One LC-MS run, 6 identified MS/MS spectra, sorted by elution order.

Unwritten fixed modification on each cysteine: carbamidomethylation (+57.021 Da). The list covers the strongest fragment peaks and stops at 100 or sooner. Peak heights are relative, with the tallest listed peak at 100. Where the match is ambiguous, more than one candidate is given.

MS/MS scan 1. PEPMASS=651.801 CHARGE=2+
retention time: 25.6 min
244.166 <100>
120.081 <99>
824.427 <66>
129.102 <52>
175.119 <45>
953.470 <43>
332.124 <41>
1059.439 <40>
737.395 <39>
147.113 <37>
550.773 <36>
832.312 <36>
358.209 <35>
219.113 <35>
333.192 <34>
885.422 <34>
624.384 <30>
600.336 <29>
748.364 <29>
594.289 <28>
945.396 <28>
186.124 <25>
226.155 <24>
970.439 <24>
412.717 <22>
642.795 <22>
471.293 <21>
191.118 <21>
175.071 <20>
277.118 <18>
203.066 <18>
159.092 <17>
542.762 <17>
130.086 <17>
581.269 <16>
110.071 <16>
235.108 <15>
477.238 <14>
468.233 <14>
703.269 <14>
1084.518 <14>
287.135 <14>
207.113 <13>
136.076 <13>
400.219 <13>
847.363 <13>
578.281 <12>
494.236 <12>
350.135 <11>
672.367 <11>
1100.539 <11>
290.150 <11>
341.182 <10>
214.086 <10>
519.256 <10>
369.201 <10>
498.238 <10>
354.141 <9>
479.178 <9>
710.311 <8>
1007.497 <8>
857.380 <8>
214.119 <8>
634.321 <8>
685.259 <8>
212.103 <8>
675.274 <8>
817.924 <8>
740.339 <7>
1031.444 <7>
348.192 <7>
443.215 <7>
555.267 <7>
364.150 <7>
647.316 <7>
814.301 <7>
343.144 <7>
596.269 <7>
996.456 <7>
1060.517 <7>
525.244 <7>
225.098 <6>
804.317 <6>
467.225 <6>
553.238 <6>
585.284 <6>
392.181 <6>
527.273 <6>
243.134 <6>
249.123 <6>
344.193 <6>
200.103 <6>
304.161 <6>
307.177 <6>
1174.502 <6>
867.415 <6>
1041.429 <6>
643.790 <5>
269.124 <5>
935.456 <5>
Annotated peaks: y1 +K 147.113, y2 +P 244.166, y3 +N 358.209, y4 +I 471.293, y5 +E 600.336, y6 +H 737.395, y6^2 369.201, y7 +S 824.427, y7^2 412.717, y8 +E 953.470, y8^2 477.238, y9 +F 1100.539, y9^2 550.773, y10^2 +S 594.289, b2 +DS 203.066, b3 +F 350.135, b4 +E 479.178, b6 +SH 703.269, b7 +E 832.312, b8 +I 945.396, b9 +N 1059.439, y1-H2O 129.102, y1-NH3 130.086, y2-H2O 226.155, y3-NH3 341.182, y8-H2O 935.456, y8-H2O^2 468.233, y10-H2O^2 585.284, b3-H2O 332.124, b6-H2O 685.259, b7-H2O 814.301, b9-H2O 1041.429, a2 175.071, a6 675.274, a7 804.317, a9 1031.444, p-H2O^2 642.795, internal-SF-CO 207.113, internal-NP 212.103, internal-SH 225.098, internal-SF 235.108, internal-EI 243.134, internal-FE-CO 249.123, internal-FE 277.118, internal-ESH 354.141, internal-SFE 364.150, internal-SHEI 467.225, internal-HEIN 494.236, Imm-H 110.071, Imm-F 120.081
Candidate sequences:
#1 DSFESHEINPK (confidence 99%)
Protein: Polysaccharide polymerase (SMUL_2493, A0AA86AQE0)
Likely also present: FAAQHTQGEWK, charge 2, m/z 651.82; its peaks: b2 219.113, b3 290.150, y2 333.192, y4 519.256, b5 555.267, y5 647.316, y6 748.364, y7 885.422, b9 970.439, y9 1084.518

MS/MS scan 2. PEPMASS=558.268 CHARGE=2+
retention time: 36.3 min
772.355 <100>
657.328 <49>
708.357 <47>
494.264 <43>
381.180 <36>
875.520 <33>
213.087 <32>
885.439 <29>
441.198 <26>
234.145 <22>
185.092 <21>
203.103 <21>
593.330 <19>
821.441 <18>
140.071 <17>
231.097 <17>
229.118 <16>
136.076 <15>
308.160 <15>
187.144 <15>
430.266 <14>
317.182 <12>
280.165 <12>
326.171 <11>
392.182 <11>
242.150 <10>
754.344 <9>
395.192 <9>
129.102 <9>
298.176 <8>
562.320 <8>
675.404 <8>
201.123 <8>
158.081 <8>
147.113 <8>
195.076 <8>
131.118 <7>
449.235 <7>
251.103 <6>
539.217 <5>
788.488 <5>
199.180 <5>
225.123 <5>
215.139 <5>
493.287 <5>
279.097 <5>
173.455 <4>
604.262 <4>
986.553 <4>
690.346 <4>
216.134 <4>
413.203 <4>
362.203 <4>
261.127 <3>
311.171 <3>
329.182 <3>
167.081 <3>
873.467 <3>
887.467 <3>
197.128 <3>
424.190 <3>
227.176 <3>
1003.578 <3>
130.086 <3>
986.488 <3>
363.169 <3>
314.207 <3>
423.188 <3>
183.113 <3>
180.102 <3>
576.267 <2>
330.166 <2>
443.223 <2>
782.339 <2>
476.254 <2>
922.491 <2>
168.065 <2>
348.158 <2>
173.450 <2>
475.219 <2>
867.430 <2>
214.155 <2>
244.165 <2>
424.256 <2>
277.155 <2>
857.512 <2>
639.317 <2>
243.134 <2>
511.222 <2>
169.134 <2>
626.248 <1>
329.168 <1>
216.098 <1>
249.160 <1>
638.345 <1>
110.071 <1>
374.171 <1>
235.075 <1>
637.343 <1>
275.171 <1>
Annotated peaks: y1 +K 147.113, y2 +S 234.145, y3 +M[Oxidation] 381.180, y4 +L 494.264, y5 +Y 657.328, y5^2 329.168, y6 +D 772.355, y7 +I 885.439, y7^2 443.223, y8 +T 986.488, b2 +ET 231.097, y1-H2O 129.102, y1-NH3 130.086, y2-H2O 216.134, y3-CH4SO 317.182, y3-H2O 363.169, y4-CH4SO 430.266, y4-H2O 476.254, y5-CH4SO 593.330, y5-H2O 639.317, y6-CH4SO 708.357, y6-H2O 754.344, y7-CH4SO 821.441, y7-H2O 867.430, y8-CH4SO 922.491, b2-H2O 213.087, b3-H2O 326.171, b4-H2O 441.198, b5-H2O 604.262, a2 203.103, internal-TI-CO 187.144, internal-TI-H2O 197.128, internal-ID-CO 201.123, internal-TI 215.139, internal-ID 229.118, internal-M[Oxidation]S 235.075, internal-YL-CO 249.160, internal-DY-CO 251.103, internal-LM[Oxidation] 261.127, internal-YL 277.155, internal-DY 279.097, internal-TID 330.166, internal-LM[Oxidation]S 348.158, internal-IDY 392.182, internal-YLM[Oxidation] 424.190, internal-YLM[Oxidation]S 511.222, internal-DYLM[Oxidation] 539.217, Imm-Y 136.076
Candidate sequences:
#1 ETIDYLM[Oxidation]SK (confidence 99%)
Protein: Pyruvate-ferredoxin/flavodoxin oxidoreductase (por, A0AA86AQI5)

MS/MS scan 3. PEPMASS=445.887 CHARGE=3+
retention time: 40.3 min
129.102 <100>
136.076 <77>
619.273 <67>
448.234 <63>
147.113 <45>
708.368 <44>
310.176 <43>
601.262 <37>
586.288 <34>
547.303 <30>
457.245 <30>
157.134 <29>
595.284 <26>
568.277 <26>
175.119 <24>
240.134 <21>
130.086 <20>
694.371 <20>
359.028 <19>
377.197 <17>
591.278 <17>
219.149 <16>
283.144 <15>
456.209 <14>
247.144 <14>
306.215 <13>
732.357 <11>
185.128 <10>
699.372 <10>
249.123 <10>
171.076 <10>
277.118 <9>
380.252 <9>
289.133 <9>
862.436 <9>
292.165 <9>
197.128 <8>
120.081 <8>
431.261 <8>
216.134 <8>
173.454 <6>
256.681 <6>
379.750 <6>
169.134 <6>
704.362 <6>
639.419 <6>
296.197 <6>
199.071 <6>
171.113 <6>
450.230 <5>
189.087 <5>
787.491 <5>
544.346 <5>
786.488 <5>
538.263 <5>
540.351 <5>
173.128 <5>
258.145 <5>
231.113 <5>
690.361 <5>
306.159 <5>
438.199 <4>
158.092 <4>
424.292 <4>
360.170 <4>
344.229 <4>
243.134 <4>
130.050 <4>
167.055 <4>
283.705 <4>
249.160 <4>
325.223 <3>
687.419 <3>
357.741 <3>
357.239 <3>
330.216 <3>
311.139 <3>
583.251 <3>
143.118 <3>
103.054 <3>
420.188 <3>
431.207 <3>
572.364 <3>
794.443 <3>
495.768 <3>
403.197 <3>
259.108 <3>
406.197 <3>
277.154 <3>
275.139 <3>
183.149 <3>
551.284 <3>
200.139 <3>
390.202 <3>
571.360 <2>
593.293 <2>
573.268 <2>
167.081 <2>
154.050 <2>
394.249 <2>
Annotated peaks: y1 +K 147.113, y2 +Y 310.176, y3 +F 457.245, y4 +E 586.288, y5 +L 699.372, y6 +Y 862.436, y7^2 +K 495.768, y1-H2O 129.102, y1-NH3 130.086, y2-H2O 292.165, y4-H2O 568.277, y8-H2O^2 551.284, b2-H2O 199.071, b4-H2O 456.209, b5-H2O 619.273, b6-H2O 732.357, b7-H2O^2 431.207, a2 189.087, internal-LEF 390.202, internal-YLE 406.197, Imm-F 120.081, Imm-Y 136.076
Candidate sequences:
#1 ESEKYLEFYK (confidence 99%)
Protein: Chaperone protein HtpG (htpG, A0AA86AMI3)
Likely also present: SKKPVVFVAAMR, charge 3, m/z 444.93; its peaks: y1 175.119, b2 216.134, y2 306.159, b3 344.229, y3 377.197, y4 448.234, b5 540.351, y5 547.303, b6 639.419, y6 694.371, b7 786.488

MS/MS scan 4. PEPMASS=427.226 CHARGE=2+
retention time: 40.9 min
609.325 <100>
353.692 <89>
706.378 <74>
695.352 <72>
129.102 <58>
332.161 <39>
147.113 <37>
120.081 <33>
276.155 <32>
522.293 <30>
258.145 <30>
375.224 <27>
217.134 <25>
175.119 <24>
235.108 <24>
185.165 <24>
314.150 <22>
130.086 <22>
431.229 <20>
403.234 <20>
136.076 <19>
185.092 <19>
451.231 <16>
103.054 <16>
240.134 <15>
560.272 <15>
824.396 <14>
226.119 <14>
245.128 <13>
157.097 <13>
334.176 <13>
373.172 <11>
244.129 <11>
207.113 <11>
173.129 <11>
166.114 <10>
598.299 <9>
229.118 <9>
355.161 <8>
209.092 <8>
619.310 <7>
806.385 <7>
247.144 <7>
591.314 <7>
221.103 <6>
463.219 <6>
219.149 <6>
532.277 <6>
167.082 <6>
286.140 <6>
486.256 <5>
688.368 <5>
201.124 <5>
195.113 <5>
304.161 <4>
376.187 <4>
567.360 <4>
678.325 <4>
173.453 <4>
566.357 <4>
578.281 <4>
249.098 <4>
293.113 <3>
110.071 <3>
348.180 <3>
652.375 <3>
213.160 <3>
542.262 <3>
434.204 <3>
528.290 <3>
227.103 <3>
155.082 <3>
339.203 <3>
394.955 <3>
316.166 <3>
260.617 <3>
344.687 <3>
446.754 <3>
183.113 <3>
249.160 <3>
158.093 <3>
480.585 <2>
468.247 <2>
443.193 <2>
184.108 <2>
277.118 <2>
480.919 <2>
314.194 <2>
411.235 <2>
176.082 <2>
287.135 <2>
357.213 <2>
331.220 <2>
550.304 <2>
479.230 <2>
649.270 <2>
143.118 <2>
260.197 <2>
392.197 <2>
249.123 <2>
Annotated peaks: y1 +K 147.113, y2 +E 276.155, y3 +V 375.224, y4 +F 522.293, y5 +S 609.325, y6 +P 706.378, y6^2 353.692, b2 +FP 245.128, b3 +S 332.161, b4 +F 479.230, y1-H2O 129.102, y1-NH3 130.086, y2-H2O 258.145, y3-H2O 357.213, y5-H2O 591.314, y6-H2O 688.368, y6-H2O^2 344.687, b3-H2O 314.150, a2 217.134, internal-PS-CO 157.097, internal-PS-H2O 167.082, internal-PS 185.092, internal-VE-CO 201.124, internal-SF-CO 207.113, internal-FV-CO 219.149, internal-VE 229.118, internal-SF 235.108, internal-FV 247.144, internal-SFV-H2O 316.166, internal-SFV 334.176, internal-FVE 376.187, internal-PSFV 431.229, internal-SFVE 463.219, internal-PSFVE 560.272, Imm-F 120.081
Candidate sequences:
#1 FPSFVEK (confidence 99%)
Protein: Lipopolysaccharide biosynthesis protein RfbH (rfbH, A0AA86AQ94)

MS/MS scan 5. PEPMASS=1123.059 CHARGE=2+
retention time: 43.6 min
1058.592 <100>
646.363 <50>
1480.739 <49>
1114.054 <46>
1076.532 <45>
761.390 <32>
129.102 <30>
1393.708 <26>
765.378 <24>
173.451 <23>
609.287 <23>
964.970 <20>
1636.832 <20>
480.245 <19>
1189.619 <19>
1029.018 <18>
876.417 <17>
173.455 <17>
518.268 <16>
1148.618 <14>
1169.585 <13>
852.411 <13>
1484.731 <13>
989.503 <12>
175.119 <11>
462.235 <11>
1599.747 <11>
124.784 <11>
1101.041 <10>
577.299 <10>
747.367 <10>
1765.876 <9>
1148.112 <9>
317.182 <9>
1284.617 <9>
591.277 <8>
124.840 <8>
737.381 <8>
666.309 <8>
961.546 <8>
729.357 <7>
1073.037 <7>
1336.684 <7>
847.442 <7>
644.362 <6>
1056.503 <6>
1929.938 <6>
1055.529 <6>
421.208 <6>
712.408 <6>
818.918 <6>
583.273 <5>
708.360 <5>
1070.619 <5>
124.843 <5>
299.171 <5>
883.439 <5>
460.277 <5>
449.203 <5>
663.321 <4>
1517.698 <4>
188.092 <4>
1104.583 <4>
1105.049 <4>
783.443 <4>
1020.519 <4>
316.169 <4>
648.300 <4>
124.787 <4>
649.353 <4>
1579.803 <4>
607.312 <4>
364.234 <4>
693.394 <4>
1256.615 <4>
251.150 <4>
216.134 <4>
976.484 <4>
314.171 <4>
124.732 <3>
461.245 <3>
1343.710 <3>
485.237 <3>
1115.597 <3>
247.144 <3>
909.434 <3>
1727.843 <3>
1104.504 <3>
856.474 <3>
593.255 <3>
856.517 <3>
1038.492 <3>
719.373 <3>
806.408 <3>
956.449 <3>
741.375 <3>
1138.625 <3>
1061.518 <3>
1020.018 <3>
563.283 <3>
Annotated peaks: y1 +R 175.119, y4 +NAT 461.245, y5 +G 518.268, y6 +K 646.363, y7 +D 761.390, y8 +D 876.417, y9 +I 989.503, y10 +S 1076.532, y11 +I 1189.619, y12 +F 1336.684, y13 +G 1393.708, y14 +S 1480.739, y15 +V 1579.803, y16 +G 1636.832, y16^2 818.918, y17 +E 1765.876, y17^2 883.439, y18^2 +Y 964.970, y19^2 +K 1029.018, b3 +TSK 317.182, b4 +Y 480.245, b5 +E 609.287, b6 +G 666.309, b7 +V 765.378, b8 +S 852.411, b9 +G 909.434, b10 +F 1056.503, b11 +I 1169.585, b12 +S 1256.615, b14 +ID 1484.731, b15 +D 1599.747, b16 +K 1727.843, y18-NH3^2 956.449, y19-H2O^2 1020.018, b3-H2O 299.171, b4-H2O 462.235, b5-H2O 591.277, b6-H2O 648.300, b7-H2O 747.367, b10-H2O 1038.492, a7 737.381, p-H2O^2 1114.054, internal-SK 216.134, internal-KYE 421.208, internal-YEGV 449.203, y19-H2O^2 M+1 1020.519
Candidate sequences:
#1 TSKYEGVSGFISIDDKGNATR (confidence 99%)
Protein: Branched-chain amino acid binding protein, LivJ-like (SMUL_2131, A0AA86AN70)

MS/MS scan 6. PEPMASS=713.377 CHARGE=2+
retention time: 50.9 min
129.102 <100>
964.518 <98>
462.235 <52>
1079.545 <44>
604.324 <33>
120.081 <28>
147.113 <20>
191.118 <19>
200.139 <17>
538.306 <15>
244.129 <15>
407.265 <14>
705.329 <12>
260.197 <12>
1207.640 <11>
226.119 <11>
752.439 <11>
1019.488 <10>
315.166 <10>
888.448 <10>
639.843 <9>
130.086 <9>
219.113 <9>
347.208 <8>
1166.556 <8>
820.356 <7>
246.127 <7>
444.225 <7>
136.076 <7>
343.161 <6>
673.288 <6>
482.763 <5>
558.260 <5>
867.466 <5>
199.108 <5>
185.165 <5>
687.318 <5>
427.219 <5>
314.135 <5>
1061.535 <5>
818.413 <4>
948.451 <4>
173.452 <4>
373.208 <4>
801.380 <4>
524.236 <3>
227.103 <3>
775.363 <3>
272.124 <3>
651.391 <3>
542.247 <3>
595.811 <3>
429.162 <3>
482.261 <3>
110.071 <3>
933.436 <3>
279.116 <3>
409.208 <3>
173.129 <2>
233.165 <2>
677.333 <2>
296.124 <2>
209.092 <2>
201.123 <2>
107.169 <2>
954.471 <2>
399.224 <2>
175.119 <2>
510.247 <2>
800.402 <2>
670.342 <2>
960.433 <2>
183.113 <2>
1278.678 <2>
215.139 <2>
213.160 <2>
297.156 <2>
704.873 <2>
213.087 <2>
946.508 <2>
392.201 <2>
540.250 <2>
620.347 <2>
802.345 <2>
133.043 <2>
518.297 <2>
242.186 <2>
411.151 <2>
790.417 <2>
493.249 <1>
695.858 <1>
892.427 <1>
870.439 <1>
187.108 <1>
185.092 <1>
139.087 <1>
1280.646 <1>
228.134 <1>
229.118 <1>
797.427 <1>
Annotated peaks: y1 +K 147.113, y2 +I 260.197, y3 +F 407.265, y4 +M 538.306, y5 +I 651.391, y6 +T 752.439, y7 +D 867.466, y8 +P 964.518, y8^2 482.763, y9 +D 1079.545, y10 +K 1207.640, y10^2 604.324, y11 +A 1278.678, y11^2 639.843, b2 +FA 219.113, b3 +K 347.208, b4 +D 462.235, b7 +PDT 775.363, b8 +I 888.448, b9 +M 1019.488, b9^2 510.247, b10 +F 1166.556, y1-H2O 129.102, y1-NH3 130.086, y2-H2O 242.186, y8-H2O 946.508, y9-H2O 1061.535, y10-NH3^2 595.811, b4-H2O 444.225, b8-H2O 870.439, a2 191.118, internal-DP-CO 185.092, internal-AK 200.139, internal-DP 213.087, internal-TI 215.139, internal-KD 244.129, internal-MF 279.116, internal-PDT-H2O 296.124, internal-PDT 314.135, internal-AKD 315.166, internal-IMF 392.201, internal-PDTI 427.219, internal-DPDT 429.162, internal-TIMF 493.249, internal-PDTIM 558.260, internal-PDTIMF 705.329, Imm-F 120.081
Candidate sequences:
#1 FAKDPDTIMFIK (confidence 99%)
Protein: Protein TolB (SMUL_0692, A0AA86AJS5)

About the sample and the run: The study's record names Sulfurospirillum multivorans and Sulfurospirillum cavolei NBRC 109482. The sample: material: cells; extract: crude extract, short SDS gel cleanup. enzyme=trypsin. Fragmentation: HCD; instrument: Orbitrap Fusion.